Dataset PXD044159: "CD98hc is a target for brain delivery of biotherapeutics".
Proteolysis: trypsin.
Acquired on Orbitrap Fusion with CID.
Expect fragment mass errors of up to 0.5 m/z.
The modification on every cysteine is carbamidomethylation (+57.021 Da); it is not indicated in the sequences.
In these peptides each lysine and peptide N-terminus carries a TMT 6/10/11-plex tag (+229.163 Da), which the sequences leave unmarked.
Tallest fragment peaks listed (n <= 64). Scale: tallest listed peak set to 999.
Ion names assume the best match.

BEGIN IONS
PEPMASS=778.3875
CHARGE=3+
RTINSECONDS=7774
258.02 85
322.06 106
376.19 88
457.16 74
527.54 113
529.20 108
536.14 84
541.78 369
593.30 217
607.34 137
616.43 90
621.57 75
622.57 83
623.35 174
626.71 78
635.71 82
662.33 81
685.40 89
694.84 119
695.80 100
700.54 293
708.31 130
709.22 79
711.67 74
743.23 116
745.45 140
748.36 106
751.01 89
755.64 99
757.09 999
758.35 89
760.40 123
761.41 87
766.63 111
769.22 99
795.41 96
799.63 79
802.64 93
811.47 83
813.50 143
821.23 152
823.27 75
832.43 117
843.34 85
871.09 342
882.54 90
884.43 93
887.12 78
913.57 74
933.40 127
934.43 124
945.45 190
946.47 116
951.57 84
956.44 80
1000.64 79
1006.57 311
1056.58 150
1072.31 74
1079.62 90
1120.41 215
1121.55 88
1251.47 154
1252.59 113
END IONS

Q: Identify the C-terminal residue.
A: R, that is, arginine.

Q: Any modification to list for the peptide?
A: Yes, modified as follows: oxidation on M17.

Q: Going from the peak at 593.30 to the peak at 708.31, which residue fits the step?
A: The step is 115.01; aspartate (D) has residue mass 115.03 and matches it.

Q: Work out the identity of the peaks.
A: 757.09 (b11²⁺), 541.78 (b7²⁺), 871.09 (b13²⁺), 1006.57 (b16²⁺), 700.54 (b10²⁺), 593.30 (y5), 1120.41 (y10), 945.45 (b6), 1251.47 (y11), 821.23 (y7), 813.50 (b12²⁺), 607.34 (b8²⁺), 708.31 (y6), 694.84 (y12²⁺), 832.43 (b5), 946.47 (b6 isotope), 1252.59 (y11 isotope), 529.20 (a3), 322.06 (y2), 685.40 (b4), 1121.55 (y10 isotope), 536.14 (y4), 635.71 (b9²⁺)

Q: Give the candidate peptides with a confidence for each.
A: ETPQFLHMGEIIDGVDM(+15.99)R
Conf.: firm
Lower-ranked matches: none found

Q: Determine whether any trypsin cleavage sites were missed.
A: No site was missed.

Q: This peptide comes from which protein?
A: Cell surface hyaluronidase CEMIP2 (CEMIP2, Q9UHN6), residues 465 to 482.